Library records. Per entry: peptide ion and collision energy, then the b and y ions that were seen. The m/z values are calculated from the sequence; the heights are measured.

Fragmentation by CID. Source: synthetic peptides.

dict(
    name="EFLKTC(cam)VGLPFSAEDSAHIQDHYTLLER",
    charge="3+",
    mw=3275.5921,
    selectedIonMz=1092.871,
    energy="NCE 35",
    ms2=[(316.192, 4, "y5^2+"), (390.191, 19, "b6^2+"), (390.202, 19, "b3"), (417.246, 36, "y3"), (439.726, 3, "b7^2+"), (466.253, 26, "y7^2+"), (468.236, 9, "b8^2+"), (518.297, 48, "b4"), (530.330, 18, "y4"), (573.305, 44, "b10^2+"), (587.796, 30, "y9^2+"), (619.345, 40, "b5"), (631.377, 52, "y5"), (644.338, 51, "y10^2+"), (690.355, 16, "b12^2+"), (712.868, 137, "y11^2+"), (748.386, 20, "y12^2+"), (779.376, 46, "b6"), (790.395, 70, "b14^2+"), (791.902, 339, "y13^2+"), (794.441, 71, "y6"), (847.908, 73, "b15^2+"), (849.416, 151, "y14^2+"), (878.444, 167, "b7"), (891.424, 22, "b16^2+"), (913.937, 64, "y15^2+"), (926.943, 81, "b17^2+"), (931.500, 469, "y7"), (935.466, 48, "b8"), (992.972, 158, "y17^2+"), (1046.526, 478, "y8"), (1048.550, 382, "b9"), (1052.014, 280, "b19^2+"), (1115.032, 1000, "y19^2+"), (1116.044, 66, "b20^2+"), (1145.602, 40, "b10"), (1171.574, 100, "y20^2+"), (1173.557, 197, "b21^2+"), (1174.585, 280, "y9"), (1200.085, 709, "y21^2+"), (1242.087, 120, "b22^2+"), (1249.619, 265, "y22^2+"), (1287.669, 217, "y10"), (1292.671, 77, "b11"), (1323.618, 70, "b23^2+"), (1374.142, 86, "b24^2+"), (1380.158, 542, "y24^2+"), (1424.728, 202, "y11"), (1430.684, 82, "b25^2+"), (1444.206, 77, "y25^2+"), (1450.740, 38, "b13"), (1500.748, 34, "y26^2+"), (1551.747, 90, "b27^2+"), (1579.782, 41, "b14"), (1582.797, 170, "y13"), (1694.809, 84, "b15"), (1697.824, 38, "y14"), (1781.841, 6, "b16"), (1826.867, 31, "y15"), (1852.879, 32, "b17"), (1897.904, 9, "y16"), (1984.936, 14, "y17")]
)

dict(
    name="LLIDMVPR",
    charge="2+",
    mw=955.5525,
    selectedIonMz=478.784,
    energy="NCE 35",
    ms2=[(175.119, 70, "y1"), (227.175, 472, "b2"), (272.172, 171, "y2"), (309.157, 6, "y5^2+"), (340.259, 118, "b3"), (365.699, 185, "y6^2+"), (371.240, 133, "y3"), (422.241, 62, "y7^2+"), (455.286, 119, "b4"), (502.281, 131, "y4"), (586.327, 66, "b5"), (617.308, 329, "y5"), (685.395, 110, "b6"), (730.392, 1000, "y6"), (782.448, 19, "b7"), (843.476, 33, "y7")]
)

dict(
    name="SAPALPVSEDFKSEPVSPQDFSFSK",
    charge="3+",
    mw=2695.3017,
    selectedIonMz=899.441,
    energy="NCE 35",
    ms2=[(256.129, 1, "b3"), (308.160, 1, "y5^2+"), (327.166, 10, "b4"), (381.213, 4, "y3"), (440.250, 62, "b5"), (468.245, 6, "y4"), (478.230, 11, "y8^2+"), (521.746, 10, "y9^2+"), (537.303, 2, "b6"), (571.280, 2, "y10^2+"), (615.314, 14, "y5"), (619.806, 51, "y11^2+"), (621.822, 2, "b12^2+"), (636.372, 8, "b7"), (665.338, 1, "b13^2+"), (684.328, 4, "y12^2+"), (723.404, 11, "b8"), (727.844, 6, "y13^2+"), (729.859, 30, "b14^2+"), (730.341, 30, "y6"), (791.891, 27, "y14^2+"), (852.446, 6, "b9"), (858.399, 9, "y7"), (865.425, 20, "y15^2+"), (871.436, 48, "b17^2+"), (922.939, 8, "y16^2+"), (955.452, 35, "y8"), (967.473, 3, "b10"), (983.991, 1, "b19^2+"), (987.460, 14, "y17^2+"), (1030.976, 29, "y18^2+"), (1041.505, 5, "b20^2+"), (1042.484, 48, "y9"), (1080.510, 4, "y19^2+"), (1114.542, 10, "b11"), (1129.037, 1000, "y20^2+"), (1141.552, 11, "y10"), (1158.555, 5, "b22^2+"), (1185.579, 70, "y21^2+"), (1221.097, 35, "y22^2+"), (1238.605, 58, "y11"), (1242.636, 9, "b12"), (1269.624, 110, "y23^2+"), (1275.605, 2, "b24^2+"), (1329.668, 5, "b13"), (1367.648, 3, "y12"), (1454.680, 2, "y13"), (1458.711, 31, "b14"), (1555.764, 3, "b15"), (1654.832, 1, "b16"), (1729.843, 1, "y15")]
)